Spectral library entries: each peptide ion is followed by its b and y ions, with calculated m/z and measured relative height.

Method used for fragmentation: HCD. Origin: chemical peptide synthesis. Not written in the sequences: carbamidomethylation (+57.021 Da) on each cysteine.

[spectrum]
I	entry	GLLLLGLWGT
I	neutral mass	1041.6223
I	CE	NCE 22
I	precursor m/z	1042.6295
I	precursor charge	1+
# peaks
m/z=284.197 intensity=3 ann=b(3) / m/z=397.281 intensity=7 ann=b(4) / m/z=510.365 intensity=8 ann=b(5) / m/z=533.272 intensity=4 ann=y(5) / m/z=567.386 intensity=20 ann=b(6) /
m/z=646.356 intensity=7 ann=y(6) / m/z=680.471 intensity=43 ann=b(7) / m/z=759.440 intensity=4 ann=y(7) / m/z=866.550 intensity=51 ann=b(8) / m/z=923.571 intensity=100 ann=b(9)

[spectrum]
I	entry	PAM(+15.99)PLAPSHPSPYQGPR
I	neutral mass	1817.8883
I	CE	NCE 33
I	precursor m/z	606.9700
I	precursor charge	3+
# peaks
m/z=169.097 intensity=50 ann=b(2) / m/z=175.119 intensity=12 ann=y(1) / m/z=272.172 intensity=4 ann=y(2) / m/z=316.133 intensity=54 ann=b(3) / m/z=329.193 intensity=5 ann=y(3) /
m/z=359.188 intensity=17 ann=y(6)²⁺ / m/z=402.704 intensity=3 ann=y(7)²⁺ / m/z=451.230 intensity=20 ann=y(8)²⁺ / m/z=457.252 intensity=4 ann=y(4) / m/z=459.729 intensity=3 ann=b(9)²⁺ /
m/z=519.759 intensity=12 ann=y(9)²⁺ / m/z=526.269 intensity=5 ann=b(5) / m/z=563.275 intensity=4 ann=y(10)²⁺ / m/z=597.307 intensity=13 ann=b(6) / m/z=611.802 intensity=40 ann=y(11)²⁺ /
m/z=620.315 intensity=5 ann=y(5) / m/z=647.320 intensity=38 ann=y(12)²⁺ / m/z=703.862 intensity=11 ann=y(13)²⁺ / m/z=717.368 intensity=44 ann=y(6) / m/z=752.389 intensity=82 ann=y(14)²⁺ /
m/z=781.391 intensity=7 ann=b(8) / m/z=804.400 intensity=16 ann=y(7) / m/z=825.906 intensity=9 ann=y(15)²⁺ / m/z=861.425 intensity=11 ann=y(16)²⁺ / m/z=901.453 intensity=100 ann=y(8) /
m/z=918.450 intensity=6 ann=b(9) / m/z=1038.512 intensity=7 ann=y(9) / m/z=1222.596 intensity=19 ann=y(11) / m/z=1293.633 intensity=5 ann=y(12)

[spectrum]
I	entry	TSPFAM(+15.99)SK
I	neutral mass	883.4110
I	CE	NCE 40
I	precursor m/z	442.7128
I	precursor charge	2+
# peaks
m/z=147.113 intensity=44 ann=y(1) / m/z=189.087 intensity=35 ann=b(2) / m/z=234.145 intensity=30 ann=y(2) / m/z=348.673 intensity=51 ann=y(6)²⁺ / m/z=381.180 intensity=30 ann=y(3) /
m/z=452.217 intensity=69 ann=y(4) / m/z=504.245 intensity=6 ann=b(5) / m/z=599.286 intensity=100 ann=y(5) / m/z=696.339 intensity=29 ann=y(6)

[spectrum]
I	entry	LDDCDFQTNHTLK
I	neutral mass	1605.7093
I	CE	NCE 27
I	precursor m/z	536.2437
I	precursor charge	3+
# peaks
m/z=147.113 intensity=9 ann=y(1) / m/z=229.118 intensity=21 ann=b(2) / m/z=260.197 intensity=3 ann=y(2) / m/z=344.145 intensity=3 ann=b(3) / m/z=357.201 intensity=3 ann=y(6)²⁺ /
m/z=361.245 intensity=6 ann=y(3) / m/z=494.764 intensity=5 ann=y(8)²⁺ / m/z=498.303 intensity=5 ann=y(4) / m/z=552.278 intensity=6 ann=y(9)²⁺ / m/z=612.346 intensity=6 ann=y(5) /
m/z=619.203 intensity=4 ann=b(5) / m/z=632.293 intensity=18 ann=y(10)²⁺ / m/z=689.806 intensity=60 ann=y(11)²⁺ / m/z=713.394 intensity=17 ann=y(6) / m/z=730.809 intensity=2 ann=b(12)²⁺ /
m/z=747.320 intensity=100 ann=y(12)²⁺ / m/z=841.453 intensity=12 ann=y(7) / m/z=988.521 intensity=8 ann=y(8) / m/z=1103.548 intensity=6 ann=y(9)

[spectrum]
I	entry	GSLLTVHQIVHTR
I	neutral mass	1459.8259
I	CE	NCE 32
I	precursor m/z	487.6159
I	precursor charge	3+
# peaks
m/z=145.061 intensity=9 ann=b(2) / m/z=175.119 intensity=8 ann=y(1) / m/z=207.116 intensity=2 ann=y(3)²⁺ / m/z=256.651 intensity=2 ann=y(4)²⁺ / m/z=258.145 intensity=10 ann=b(3) /
m/z=276.167 intensity=10 ann=y(2) / m/z=371.229 intensity=2 ann=b(4) / m/z=377.222 intensity=3 ann=y(6)²⁺ / m/z=413.226 intensity=25 ann=y(3) / m/z=445.751 intensity=100 ann=y(7)²⁺ /
m/z=472.277 intensity=1 ann=b(5) / m/z=495.286 intensity=25 ann=y(8)²⁺ / m/z=512.294 intensity=27 ann=y(4) / m/z=545.809 intensity=85 ann=y(9)²⁺ / m/z=571.345 intensity=1 ann=b(6) /
m/z=593.341 intensity=19 ann=b(11)²⁺ / m/z=602.352 intensity=100 ann=y(10)²⁺ / m/z=625.378 intensity=35 ann=y(5) / m/z=658.893 intensity=24 ann=y(11)²⁺ / m/z=702.410 intensity=2 ann=y(12)²⁺ /
m/z=753.437 intensity=55 ann=y(6) / m/z=836.462 intensity=2 ann=b(8) / m/z=890.495 intensity=30 ann=y(7) / m/z=949.547 intensity=1 ann=b(9) / m/z=989.564 intensity=4 ann=y(8) /
m/z=1090.612 intensity=3 ann=y(9)

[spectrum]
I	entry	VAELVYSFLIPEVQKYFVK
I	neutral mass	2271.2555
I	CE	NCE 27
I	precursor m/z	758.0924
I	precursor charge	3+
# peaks
m/z=147.113 intensity=10 ann=y(1) / m/z=171.113 intensity=84 ann=b(2) / m/z=197.128 intensity=5 ann=y(3)²⁺ / m/z=246.181 intensity=4 ann=y(2) / m/z=300.155 intensity=82 ann=b(3) /
m/z=393.250 intensity=4 ann=y(3) / m/z=413.239 intensity=73 ann=b(4) / m/z=512.308 intensity=25 ann=b(5) / m/z=556.313 intensity=3 ann=y(4) / m/z=569.319 intensity=50 ann=y(9)²⁺ /
m/z=625.861 intensity=16 ann=y(10)²⁺ / m/z=675.371 intensity=8 ann=b(6) / m/z=682.403 intensity=11 ann=y(11)²⁺ / m/z=755.937 intensity=16 ann=y(12)²⁺ / m/z=762.403 intensity=5 ann=b(7) /
m/z=799.453 intensity=43 ann=y(13)²⁺ / m/z=880.985 intensity=100 ann=y(14)²⁺ / m/z=909.472 intensity=6 ann=b(8) / m/z=930.519 intensity=60 ann=y(15)²⁺ / m/z=987.061 intensity=32 ann=y(16)²⁺ /
m/z=1022.556 intensity=4 ann=b(9) / m/z=1051.582 intensity=36 ann=y(17)²⁺ / m/z=1087.101 intensity=19 ann=y(18)²⁺ / m/z=1137.630 intensity=82 ann=y(9) / m/z=1250.714 intensity=10 ann=y(10) /
m/z=1363.798 intensity=4 ann=y(11)

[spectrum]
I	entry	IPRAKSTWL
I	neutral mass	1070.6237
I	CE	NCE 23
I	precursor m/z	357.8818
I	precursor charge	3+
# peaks
m/z=132.102 intensity=18 ann=y(1) / m/z=211.144 intensity=1 ann=b(2) / m/z=318.181 intensity=2 ann=y(2) / m/z=377.732 intensity=1 ann=b(7)²⁺ / m/z=431.251 intensity=1 ann=y(7)²⁺ /
m/z=470.772 intensity=15 ann=b(8)²⁺ / m/z=479.777 intensity=100 ann=y(8)²⁺ / m/z=566.377 intensity=2 ann=b(5) / m/z=653.409 intensity=1 ann=b(6) / m/z=754.457 intensity=1 ann=b(7)

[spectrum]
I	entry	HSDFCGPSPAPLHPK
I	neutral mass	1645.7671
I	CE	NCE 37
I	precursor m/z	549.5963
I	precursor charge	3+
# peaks
m/z=147.113 intensity=5 ann=y(1) / m/z=191.116 intensity=1 ann=y(3)²⁺ / m/z=225.098 intensity=19 ann=b(2) / m/z=244.100 intensity=1 ann=b(4)²⁺ / m/z=244.166 intensity=43 ann=y(2) /
m/z=296.184 intensity=14 ann=y(5)²⁺ / m/z=324.116 intensity=3 ann=b(5)²⁺ / m/z=340.125 intensity=26 ann=b(3) / m/z=352.626 intensity=2 ann=b(6)²⁺ / m/z=380.229 intensity=17 ann=y(7)²⁺ /
m/z=381.224 intensity=27 ann=y(3) / m/z=401.153 intensity=1 ann=b(7)²⁺ / m/z=423.745 intensity=2 ann=y(8)²⁺ / m/z=444.669 intensity=2 ann=b(8)²⁺ / m/z=472.272 intensity=1 ann=y(9)²⁺ /
m/z=487.194 intensity=25 ann=b(4) / m/z=494.309 intensity=4 ann=y(4) / m/z=528.714 intensity=1 ann=b(10)²⁺ / m/z=577.240 intensity=1 ann=b(11)²⁺ / m/z=591.361 intensity=85 ann=y(5) /
m/z=647.224 intensity=26 ann=b(5) / m/z=662.398 intensity=21 ann=y(6) / m/z=704.246 intensity=100 ann=b(6) / m/z=759.451 intensity=64 ann=y(7) / m/z=801.298 intensity=1 ann=b(7) /
m/z=846.483 intensity=15 ann=y(8) / m/z=888.331 intensity=14 ann=b(8) / m/z=943.536 intensity=3 ann=y(9) / m/z=1000.557 intensity=2 ann=y(10) / m/z=1056.420 intensity=3 ann=b(10) /
m/z=1266.557 intensity=1 ann=b(12)

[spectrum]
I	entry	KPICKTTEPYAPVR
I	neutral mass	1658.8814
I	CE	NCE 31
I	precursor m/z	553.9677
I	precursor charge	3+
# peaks
m/z=175.119 intensity=9 ann=y(1) / m/z=186.124 intensity=2 ann=y(3)²⁺ / m/z=221.642 intensity=1 ann=y(4)²⁺ / m/z=226.155 intensity=7 ann=b(2) / m/z=274.187 intensity=1 ann=y(2) /
m/z=303.174 intensity=1 ann=y(5)²⁺ / m/z=339.239 intensity=10 ann=b(3) / m/z=351.700 intensity=87 ann=y(6)²⁺ / m/z=364.710 intensity=2 ann=b(6)²⁺ / m/z=371.240 intensity=32 ann=y(3) /
m/z=415.234 intensity=2 ann=b(7)²⁺ / m/z=442.277 intensity=39 ann=y(4) / m/z=479.755 intensity=13 ann=b(8)²⁺ / m/z=499.270 intensity=12 ann=b(4) / m/z=528.281 intensity=7 ann=b(9)²⁺ /
m/z=581.317 intensity=3 ann=y(10)²⁺ / m/z=605.341 intensity=32 ann=y(5) / m/z=609.813 intensity=4 ann=b(10)²⁺ / m/z=627.365 intensity=5 ann=b(5) / m/z=645.332 intensity=4 ann=b(11)²⁺ /
m/z=661.332 intensity=12 ann=y(11)²⁺ / m/z=693.858 intensity=1 ann=b(12)²⁺ / m/z=702.393 intensity=100 ann=y(6) / m/z=717.874 intensity=7 ann=y(12)²⁺ / m/z=728.412 intensity=2 ann=b(6) /
m/z=743.392 intensity=1 ann=b(13)²⁺ / m/z=766.401 intensity=36 ann=y(13)²⁺ / m/z=829.460 intensity=2 ann=b(7) / m/z=831.436 intensity=10 ann=y(7) / m/z=932.484 intensity=7 ann=y(8) /
m/z=958.503 intensity=14 ann=b(8) / m/z=1033.531 intensity=7 ann=y(9) / m/z=1161.626 intensity=3 ann=y(10) / m/z=1289.656 intensity=1 ann=b(11) / m/z=1321.657 intensity=2 ann=y(11)

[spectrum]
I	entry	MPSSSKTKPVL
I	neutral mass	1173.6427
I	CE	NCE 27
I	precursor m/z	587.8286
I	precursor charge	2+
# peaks
m/z=132.102 intensity=3 ann=y(1) / m/z=229.101 intensity=11 ann=b(2) / m/z=316.133 intensity=5 ann=b(3) / m/z=328.223 intensity=18 ann=y(3) / m/z=473.782 intensity=11 ann=y(9)²⁺ /
m/z=522.308 intensity=100 ann=y(10)²⁺ / m/z=557.366 intensity=4 ann=y(5) / m/z=618.292 intensity=6 ann=b(6) / m/z=719.339 intensity=4 ann=b(7) / m/z=772.493 intensity=6 ann=y(7) /
m/z=847.434 intensity=13 ann=b(8) / m/z=859.525 intensity=10 ann=y(8) / m/z=946.557 intensity=27 ann=y(9) / m/z=1043.609 intensity=25 ann=y(10)

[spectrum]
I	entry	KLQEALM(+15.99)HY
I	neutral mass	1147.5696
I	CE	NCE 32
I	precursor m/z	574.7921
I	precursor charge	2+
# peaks
m/z=182.081 intensity=19 ann=y(1) / m/z=242.186 intensity=13 ann=b(2) / m/z=319.140 intensity=100 ann=y(2) / m/z=370.245 intensity=12 ann=b(3) / m/z=415.726 intensity=2 ann=b(7)²⁺ /
m/z=466.175 intensity=21 ann=y(3) / m/z=484.255 intensity=13 ann=b(8)²⁺ / m/z=499.287 intensity=4 ann=b(4) / m/z=570.325 intensity=12 ann=b(5) / m/z=579.260 intensity=12 ann=y(4) /
m/z=650.297 intensity=20 ann=y(5) / m/z=683.409 intensity=24 ann=b(6) / m/z=779.339 intensity=25 ann=y(6) / m/z=830.444 intensity=31 ann=b(7) / m/z=907.398 intensity=21 ann=y(7) /
m/z=1020.482 intensity=24 ann=y(8)

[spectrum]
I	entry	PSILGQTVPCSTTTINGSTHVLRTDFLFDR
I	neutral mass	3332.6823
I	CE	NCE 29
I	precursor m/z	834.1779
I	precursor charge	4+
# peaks
m/z=175.119 intensity=22 ann=y(1) / m/z=185.092 intensity=12 ann=b(2) / m/z=298.176 intensity=21 ann=b(3) / m/z=411.260 intensity=17 ann=b(4) / m/z=468.282 intensity=5 ann=b(5) /
m/z=596.340 intensity=21 ann=b(6) / m/z=630.999 intensity=5 ann=y(16)³⁺ / m/z=641.351 intensity=6 ann=y(10)²⁺ / m/z=697.388 intensity=29 ann=b(7) / m/z=698.364 intensity=14 ann=y(18)³⁺ /
m/z=796.456 intensity=41 ann=b(8) / m/z=814.401 intensity=12 ann=y(21)³⁺ / m/z=832.431 intensity=32 ann=y(14)²⁺ / m/z=846.752 intensity=100 ann=y(22)³⁺ / m/z=889.453 intensity=84 ann=y(15)²⁺ /
m/z=945.995 intensity=28 ann=y(16)²⁺ / m/z=996.518 intensity=37 ann=y(17)²⁺ / m/z=1047.042 intensity=24 ann=y(18)²⁺ / m/z=1097.566 intensity=16 ann=y(19)²⁺ / m/z=1141.082 intensity=24 ann=y(20)²⁺ /
m/z=1221.098 intensity=7 ann=y(21)²⁺ / m/z=1269.624 intensity=55 ann=y(22)²⁺